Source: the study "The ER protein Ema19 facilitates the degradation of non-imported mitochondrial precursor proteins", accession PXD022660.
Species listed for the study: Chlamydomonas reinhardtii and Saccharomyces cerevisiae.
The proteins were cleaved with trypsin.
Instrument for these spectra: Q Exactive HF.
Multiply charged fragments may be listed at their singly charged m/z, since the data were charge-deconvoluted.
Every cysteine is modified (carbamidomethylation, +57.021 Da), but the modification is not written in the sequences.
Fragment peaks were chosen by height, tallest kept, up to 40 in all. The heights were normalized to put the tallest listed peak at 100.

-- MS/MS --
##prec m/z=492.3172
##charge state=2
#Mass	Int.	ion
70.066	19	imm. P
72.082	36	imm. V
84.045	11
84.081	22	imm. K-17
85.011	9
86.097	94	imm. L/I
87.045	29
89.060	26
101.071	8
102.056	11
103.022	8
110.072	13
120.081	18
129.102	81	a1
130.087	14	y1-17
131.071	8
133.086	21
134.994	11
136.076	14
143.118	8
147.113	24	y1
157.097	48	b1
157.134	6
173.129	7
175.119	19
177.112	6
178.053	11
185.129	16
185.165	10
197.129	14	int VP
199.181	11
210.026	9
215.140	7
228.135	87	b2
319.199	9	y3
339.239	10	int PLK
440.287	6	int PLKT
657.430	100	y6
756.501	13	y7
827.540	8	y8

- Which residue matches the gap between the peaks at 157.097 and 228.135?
  The spacing comes out at 71.038. That corresponds to alanine (A), residue mass 71.037.

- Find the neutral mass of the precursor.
  Neutral mass = 2 × (m/z − 1.00728) = 982.620 Da.

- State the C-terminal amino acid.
  Lysine, written K.

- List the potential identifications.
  {"(carb)-LAVPLKTAK": "85%"}

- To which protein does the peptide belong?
  Long-chain-fatty-acid--CoA ligase 4 (FAA4, P47912, Saccharomyces cerevisiae), residues 187 to 195.

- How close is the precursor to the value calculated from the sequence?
  Against the calculated m/z of 492.3160, the error is +2.4 ppm.

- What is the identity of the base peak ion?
  m/z 657.430, ion y6, the last 6 residues (PLKTAK), charge 1+.

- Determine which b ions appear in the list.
  b1 and b2.